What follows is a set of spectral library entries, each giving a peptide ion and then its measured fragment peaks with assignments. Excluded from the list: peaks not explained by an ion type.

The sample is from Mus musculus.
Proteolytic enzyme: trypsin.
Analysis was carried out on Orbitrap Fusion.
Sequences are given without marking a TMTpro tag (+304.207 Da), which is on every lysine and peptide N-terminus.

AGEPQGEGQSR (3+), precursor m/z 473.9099
* [158.09,121] <y_1-NH3>
* [226.12,255] <PQ internal>
* [348.26,165] <a_1>
* [376.25,382] <b_1>
* [433.27,669] <b_2>
* [447.23,297] <y_4>
* [534.32,512] <a_3>
* [544.31,216] <b_3-H2O>
* [562.32,939] <b_3>
* [633.30,999] <y_6>
* [744.33,386] <y_7-NH3>
* [761.36,247] <y_7>
* [858.41,167] <y_8>
ID confidence: 99%

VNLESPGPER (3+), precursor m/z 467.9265
* [155.08,78] <PG internal>
* [175.12,114] <y_1>
* [227.10,66] <PE internal>
* [278.15,154] <y_5^2>
* [305.22,180] <tag ion>
* [384.19,143] <y_3-NH3>
* [401.22,155] <y_3>
* [404.28,344] <b_1>
* [458.24,212] <y_4>
* [490.33,138] <a_2>
* [518.33,999] <b_2>
* [555.29,412] <y_5>
* [631.41,266] <b_3>
* [642.32,258] <y_6>
* [771.37,91] <y_7>
ID confidence: 99%